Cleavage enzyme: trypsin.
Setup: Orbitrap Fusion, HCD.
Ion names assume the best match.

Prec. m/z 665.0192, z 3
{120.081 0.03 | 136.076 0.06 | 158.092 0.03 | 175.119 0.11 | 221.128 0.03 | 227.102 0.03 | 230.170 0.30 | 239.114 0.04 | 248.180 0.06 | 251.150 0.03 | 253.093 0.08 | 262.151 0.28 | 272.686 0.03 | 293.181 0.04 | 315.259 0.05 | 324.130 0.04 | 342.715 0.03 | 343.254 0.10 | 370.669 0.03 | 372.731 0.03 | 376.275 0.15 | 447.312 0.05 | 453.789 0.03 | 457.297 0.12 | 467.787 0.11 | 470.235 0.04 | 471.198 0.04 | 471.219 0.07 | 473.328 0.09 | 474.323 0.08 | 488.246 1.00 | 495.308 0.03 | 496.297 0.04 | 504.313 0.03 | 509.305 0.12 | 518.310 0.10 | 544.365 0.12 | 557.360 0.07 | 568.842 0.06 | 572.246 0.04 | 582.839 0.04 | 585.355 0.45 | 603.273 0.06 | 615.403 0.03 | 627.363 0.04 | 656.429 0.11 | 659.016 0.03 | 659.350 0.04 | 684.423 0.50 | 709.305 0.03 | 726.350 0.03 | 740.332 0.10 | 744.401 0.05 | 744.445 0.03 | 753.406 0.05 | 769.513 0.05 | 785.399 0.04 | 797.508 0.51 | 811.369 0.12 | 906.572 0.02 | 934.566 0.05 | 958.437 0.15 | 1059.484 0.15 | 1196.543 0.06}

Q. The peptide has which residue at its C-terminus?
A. That is arginine (R).

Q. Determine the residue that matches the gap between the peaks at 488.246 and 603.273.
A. Taking the difference yields 115.027, in agreement with aspartate (D), residue mass 115.027.

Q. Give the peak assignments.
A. 175.119 is y_1 +R | 262.151 is y_2 +S | 488.246 is y_4 +PE | 603.273 is y_5 +D | 740.332 is y_6 +H | 370.669 is y_6 2+ | 811.369 is y_7 +A | 958.437 is y_8 +F | 1059.484 is y_9 +T | 1196.543 is y_10 +H | 343.254 is b_1 +[TMT6plex]-L | 457.297 is b_2 +N | 585.355 is b_3 +Q | 684.423 is b_4 +V | 797.508 is b_5 +L | 934.566 is b_6 +H | 467.787 is b_6 2+ | 518.310 is b_7 2+ +T | 627.363 is b_9 2+ +FA | 753.406 is b_11 2+ +HD | 158.092 is y_1-NH3 | 470.235 is y_4-H2O | 471.219 is y_4-NH3 | 509.305 is b_7-H2O 2+ | 582.839 is b_8-H2O 2+ | 744.401 is b_11-H2O 2+ | 315.259 is a_1 | 557.360 is a_3 | 656.429 is a_4 | 769.513 is a_5 | 906.572 is a_6 | 659.016 is prec-H2O 3+ | 659.350 is prec-NH3 3+ | 227.102 is internal PE | 239.114 is internal HT | 251.150 is internal LH | 253.093 is internal HD | 324.130 is internal AHD | 471.198 is internal FAHD | 120.081 is F immonium | 230.170 is whole tag

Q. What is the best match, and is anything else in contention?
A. [TMT6plex]-LNQVLHTFAHDPESR
Estimated probability: 99%

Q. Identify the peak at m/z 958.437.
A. At m/z 958.437 the ion is y_8, which denotes the last 8 residues (FAHDPESR), charge 1+.

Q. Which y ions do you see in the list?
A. y1, y2, y4, y5, y6, y7, y8, y9 and y10.